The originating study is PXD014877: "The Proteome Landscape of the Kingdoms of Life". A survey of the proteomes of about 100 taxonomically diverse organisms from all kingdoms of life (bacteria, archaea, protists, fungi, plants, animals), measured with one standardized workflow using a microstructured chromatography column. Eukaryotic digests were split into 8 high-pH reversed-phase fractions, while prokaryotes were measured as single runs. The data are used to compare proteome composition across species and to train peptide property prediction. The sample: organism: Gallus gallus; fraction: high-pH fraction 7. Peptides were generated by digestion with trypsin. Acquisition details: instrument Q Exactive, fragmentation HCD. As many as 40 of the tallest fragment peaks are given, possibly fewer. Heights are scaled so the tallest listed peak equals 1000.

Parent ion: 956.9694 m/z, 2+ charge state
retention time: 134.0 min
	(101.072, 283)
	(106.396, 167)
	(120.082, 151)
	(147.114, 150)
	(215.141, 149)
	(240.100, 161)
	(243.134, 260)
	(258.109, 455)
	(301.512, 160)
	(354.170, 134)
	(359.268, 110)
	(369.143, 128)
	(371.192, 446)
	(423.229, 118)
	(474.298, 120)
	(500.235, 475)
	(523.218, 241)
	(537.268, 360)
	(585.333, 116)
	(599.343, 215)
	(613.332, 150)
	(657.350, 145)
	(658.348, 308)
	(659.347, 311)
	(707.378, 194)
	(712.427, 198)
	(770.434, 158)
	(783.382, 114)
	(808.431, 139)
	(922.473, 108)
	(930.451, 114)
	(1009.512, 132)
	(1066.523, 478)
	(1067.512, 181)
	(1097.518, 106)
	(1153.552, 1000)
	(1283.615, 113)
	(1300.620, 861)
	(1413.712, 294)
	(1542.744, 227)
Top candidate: LEQELFSGSNTGINFEK - high, 99%
Mods: none
Formula: C84H129N21O30
Calculated mass: 1911.9214 Da
Error: +1.5 ppm
Bond coverage: 13 of 16
Labelled peaks: imm Q (101.072) | imm F (120.082) | y1 (147.114) | a2 (215.141) | int. EQ-H2O (240.100) | b2 (243.134) | int. EQ (258.109) | b3-NH3 (354.170) | b3 (371.192) | y3 (423.229) | b4 (500.235) | y4 (537.268) | b5 (613.332) | y6 (707.378) | y7 (808.431) | y8 (922.473) | y9 (1009.512) | y10 (1066.523) | y11 (1153.552) | y12-NH3 (1283.615) | y12 (1300.620) | y13 (1413.712) | y14 (1542.744)